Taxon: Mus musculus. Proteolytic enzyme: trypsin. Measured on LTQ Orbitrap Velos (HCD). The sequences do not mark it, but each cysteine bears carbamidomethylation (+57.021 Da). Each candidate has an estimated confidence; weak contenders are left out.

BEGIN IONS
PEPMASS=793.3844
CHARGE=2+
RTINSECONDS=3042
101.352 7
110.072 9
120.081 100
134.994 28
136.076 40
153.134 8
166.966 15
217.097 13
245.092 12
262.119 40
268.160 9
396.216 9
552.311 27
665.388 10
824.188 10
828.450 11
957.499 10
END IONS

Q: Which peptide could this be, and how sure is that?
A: FNYGFEYLGVQDK[+6.0201] (confidence 0.99)

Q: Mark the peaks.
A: 120.081 = immonium F, 136.076 = immonium Y, 153.134 = y1, 245.092 = b2-NH3, 262.119 = b2, 268.160 = y2, 396.216 = y3, 552.311 = y5, 665.388 = y6, 828.450 = y7, 957.499 = y8

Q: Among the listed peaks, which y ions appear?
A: y1, y2, y3, y5, y6, y7 and y8.